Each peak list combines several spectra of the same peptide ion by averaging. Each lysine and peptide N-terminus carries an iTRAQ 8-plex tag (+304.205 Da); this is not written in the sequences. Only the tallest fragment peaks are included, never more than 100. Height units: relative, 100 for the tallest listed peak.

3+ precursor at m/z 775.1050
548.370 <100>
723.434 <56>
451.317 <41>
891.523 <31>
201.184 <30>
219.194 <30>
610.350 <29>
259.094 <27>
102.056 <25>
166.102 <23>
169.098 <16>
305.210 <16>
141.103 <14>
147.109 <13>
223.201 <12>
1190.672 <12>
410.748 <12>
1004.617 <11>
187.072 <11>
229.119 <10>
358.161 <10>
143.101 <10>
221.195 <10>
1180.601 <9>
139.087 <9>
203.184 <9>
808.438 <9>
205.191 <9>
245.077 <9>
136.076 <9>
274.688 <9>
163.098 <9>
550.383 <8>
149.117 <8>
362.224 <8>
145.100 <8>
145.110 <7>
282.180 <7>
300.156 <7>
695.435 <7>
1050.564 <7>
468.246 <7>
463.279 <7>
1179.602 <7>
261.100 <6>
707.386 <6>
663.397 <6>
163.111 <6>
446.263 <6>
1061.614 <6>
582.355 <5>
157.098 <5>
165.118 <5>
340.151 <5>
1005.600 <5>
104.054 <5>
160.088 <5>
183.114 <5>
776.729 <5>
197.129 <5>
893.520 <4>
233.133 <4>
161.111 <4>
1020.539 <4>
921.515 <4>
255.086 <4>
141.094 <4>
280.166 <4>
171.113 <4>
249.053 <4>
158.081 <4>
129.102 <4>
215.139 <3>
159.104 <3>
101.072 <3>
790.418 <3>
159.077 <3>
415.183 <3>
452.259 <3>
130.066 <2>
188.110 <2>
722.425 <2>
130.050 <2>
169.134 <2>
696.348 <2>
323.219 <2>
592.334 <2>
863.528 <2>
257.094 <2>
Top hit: GTFLPAIGEIDELDPK 99%
PTMs: only the fixed ones
Monoisotopic mass: 2322.2932 Da
Share of listed intensity explained: 44%
Bonds covered: 9 of 15
Protein match: 2-oxoglutarate dehydrogenase E1 component (sucA, P0AFG3)
Position in protein: 797-812
Peak assignments: [(548.370, "y2"), (723.434, "b4"), (451.317, "y1"), (891.523, "b6"), (610.350, "b3"), (102.056, "E immonium"), (305.210, "tag ion"), (1190.672, "b9"), (358.161, "internal EID"), (274.688, "y2^2"), (282.180, "internal LPA"), (300.156, "internal IGE"), (695.435, "a4"), (468.246, "internal PAIGE"), (463.279, "b2"), (663.397, "y3"), (582.355, "a3"), (340.151, "internal EID-H2O"), (1020.539, "y6"), (415.183, "internal GEID"), (592.334, "b3-H2O"), (863.528, "a6")]

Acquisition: In terms of species, the sample is from Escherichia coli. Spectra were acquired by HCD fragmentation.